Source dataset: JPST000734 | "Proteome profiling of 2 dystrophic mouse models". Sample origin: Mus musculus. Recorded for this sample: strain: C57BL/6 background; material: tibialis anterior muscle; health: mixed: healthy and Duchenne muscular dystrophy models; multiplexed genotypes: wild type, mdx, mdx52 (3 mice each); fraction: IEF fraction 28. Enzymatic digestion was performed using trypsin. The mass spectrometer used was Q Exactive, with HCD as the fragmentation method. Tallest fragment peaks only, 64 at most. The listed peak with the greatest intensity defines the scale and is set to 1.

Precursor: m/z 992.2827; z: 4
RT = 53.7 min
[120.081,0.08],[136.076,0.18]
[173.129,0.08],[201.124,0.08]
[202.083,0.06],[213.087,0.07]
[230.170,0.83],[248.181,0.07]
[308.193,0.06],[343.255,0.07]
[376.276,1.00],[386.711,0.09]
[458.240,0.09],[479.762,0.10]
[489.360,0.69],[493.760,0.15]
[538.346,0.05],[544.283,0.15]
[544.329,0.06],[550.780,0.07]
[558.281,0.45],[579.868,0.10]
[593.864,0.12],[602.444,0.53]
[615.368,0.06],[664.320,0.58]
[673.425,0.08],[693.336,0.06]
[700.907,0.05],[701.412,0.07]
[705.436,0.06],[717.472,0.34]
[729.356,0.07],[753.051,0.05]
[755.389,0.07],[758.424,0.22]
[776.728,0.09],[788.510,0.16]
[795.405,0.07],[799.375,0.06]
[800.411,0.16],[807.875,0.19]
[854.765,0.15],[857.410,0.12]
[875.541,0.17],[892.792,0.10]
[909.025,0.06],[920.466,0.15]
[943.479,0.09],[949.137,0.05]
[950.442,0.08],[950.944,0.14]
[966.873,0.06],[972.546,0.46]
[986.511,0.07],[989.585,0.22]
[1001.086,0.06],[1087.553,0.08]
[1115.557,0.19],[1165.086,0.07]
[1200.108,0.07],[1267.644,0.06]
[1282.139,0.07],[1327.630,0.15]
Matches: {"(+229.16)-QREEQAEP(+15.99)DGTEVADK(+229.16)AAYLTSLNSADLLK(+229.16)": "outside chance, 35%"}
Neutral mass: 3965.102 Da
Peak assignments: 376.276 (y1+), 489.360 (y2+), 602.444 (y3+), 717.472 (y4+), 788.510 (y5+), 875.541 (y6+), 989.585 (y7+), 386.711 (b4++), 550.780 (b7++), 950.944 (b15++), 1165.086 (b17++), 1282.139 (b19++), 892.792 (b20+++), 755.389 (b4-NH3+), 799.375 (b12-H2O++), 173.129 (SL-CO internal), 201.124 (SL internal), 202.083 (NS internal), 544.329 (ADK(+229.16) internal), 615.368 (ADK(+229.16)A internal), 136.076 (imm(Y)), 230.170 (intact tag)